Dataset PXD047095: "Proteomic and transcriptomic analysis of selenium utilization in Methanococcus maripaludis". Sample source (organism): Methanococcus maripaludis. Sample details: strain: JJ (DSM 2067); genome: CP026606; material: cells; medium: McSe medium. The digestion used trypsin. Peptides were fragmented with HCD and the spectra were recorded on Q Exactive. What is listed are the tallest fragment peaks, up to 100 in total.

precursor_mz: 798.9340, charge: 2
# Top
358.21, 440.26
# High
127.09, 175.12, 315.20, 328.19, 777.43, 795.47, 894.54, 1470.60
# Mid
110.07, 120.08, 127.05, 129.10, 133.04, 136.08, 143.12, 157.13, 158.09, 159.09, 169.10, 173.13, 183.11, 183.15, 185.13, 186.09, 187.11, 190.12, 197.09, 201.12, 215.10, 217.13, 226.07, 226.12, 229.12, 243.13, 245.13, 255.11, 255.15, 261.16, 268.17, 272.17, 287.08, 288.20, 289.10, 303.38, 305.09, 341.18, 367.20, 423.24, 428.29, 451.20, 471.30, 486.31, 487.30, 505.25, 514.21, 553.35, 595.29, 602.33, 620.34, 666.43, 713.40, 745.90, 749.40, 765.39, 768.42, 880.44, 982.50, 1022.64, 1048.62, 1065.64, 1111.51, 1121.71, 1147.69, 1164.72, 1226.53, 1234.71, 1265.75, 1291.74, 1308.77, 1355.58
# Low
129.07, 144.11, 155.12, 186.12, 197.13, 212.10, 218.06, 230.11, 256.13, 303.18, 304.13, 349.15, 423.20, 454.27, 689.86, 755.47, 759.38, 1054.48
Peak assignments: [(358.21, "int SVK[Carbamyl]"), (440.26, "y4"), (894.54, "y8"), (175.12, "y1"), (795.47, "y7"), (133.04, "immonium C(cam)"), (553.35, "y5"), (666.43, "y6"), (1048.62, "y9-NH3"), (1065.64, "y9"), (272.17, "y2"), (289.10, "b3"), (1147.69, "y10-NH3"), (1291.74, "y12-NH3"), (287.08, "int C[Carbamidomethyl]GS-H2O"), (305.09, "int C[Carbamidomethyl]GS"), (514.21, "b6-H2O"), (1164.72, "y10"), (1234.71, "y11-NH3"), (1308.77, "y12"), (255.15, "y2-NH3"), (158.09, "y1-NH3"), (423.24, "y4-NH3"), (129.07, "b2")]
Rank 1: GAC[Carbamidomethyl]GSVK[Carbamyl]VELLPAPR 90%
Mods: carbamidomethylation on C3 and carbamylation on K7
Calculated mass: 1595.8454 Da
Protein: Small ribosomal subunit protein uS5 (rps5, Q6LXD3)
Location: 143-157
Precursor neutral mass: 1595.853 Da
Residues the ladder does not order: G1-A2, G4-S5, P12-A13